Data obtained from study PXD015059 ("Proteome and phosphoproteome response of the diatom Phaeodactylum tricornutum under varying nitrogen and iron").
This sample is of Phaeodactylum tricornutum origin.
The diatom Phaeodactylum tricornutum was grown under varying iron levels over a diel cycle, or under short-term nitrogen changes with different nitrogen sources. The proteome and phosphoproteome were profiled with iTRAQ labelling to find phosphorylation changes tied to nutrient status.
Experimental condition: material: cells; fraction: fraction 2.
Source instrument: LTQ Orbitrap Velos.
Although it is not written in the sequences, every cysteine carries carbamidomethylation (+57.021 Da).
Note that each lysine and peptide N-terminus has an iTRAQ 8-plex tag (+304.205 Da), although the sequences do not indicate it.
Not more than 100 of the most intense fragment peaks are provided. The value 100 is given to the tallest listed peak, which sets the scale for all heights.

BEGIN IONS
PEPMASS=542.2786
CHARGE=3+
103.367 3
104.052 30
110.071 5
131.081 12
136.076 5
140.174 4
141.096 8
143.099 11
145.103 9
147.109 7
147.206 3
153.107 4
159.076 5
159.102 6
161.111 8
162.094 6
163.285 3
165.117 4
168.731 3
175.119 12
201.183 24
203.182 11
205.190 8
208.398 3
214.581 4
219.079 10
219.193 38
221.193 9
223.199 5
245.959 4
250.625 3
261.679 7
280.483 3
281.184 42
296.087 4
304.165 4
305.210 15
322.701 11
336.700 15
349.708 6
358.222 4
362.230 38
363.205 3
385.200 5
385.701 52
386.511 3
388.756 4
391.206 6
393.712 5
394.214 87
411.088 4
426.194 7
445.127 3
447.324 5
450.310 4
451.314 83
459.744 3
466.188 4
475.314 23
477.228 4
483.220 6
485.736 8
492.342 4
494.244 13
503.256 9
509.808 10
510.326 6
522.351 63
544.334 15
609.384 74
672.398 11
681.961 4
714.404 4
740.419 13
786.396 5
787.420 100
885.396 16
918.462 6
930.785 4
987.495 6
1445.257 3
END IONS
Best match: GLS[+79.9663]QDMSAK
Estimated confidence: 0.99
Elemental formula: C51[13C]14H114N17[15N]2O24PS; Share of listed intensity explained: 48%; Bonds covered: 6 of 8; Measured neutral mass: 1623.814 Da; Residues the ladder does not order: S3-D5
Fragment assignments:
  451.31 y1
  522.35 y2
  261.68 y2^2+
  609.38 y3
  740.42 y4
  362.23 b1
  475.31 b2
  885.40 b5
  544.33 b3-H3PO4
  672.40 b4-H3PO4
  787.42 b5-H3PO4
  918.46 b6-H3PO4
  447.32 a2
  131.08 int(SA-CO)
  159.08 int(SA)
  219.08 int(MS)
  411.09 int(S[+79.9663]QD)
  104.05 imm. M
  305.21 intact tag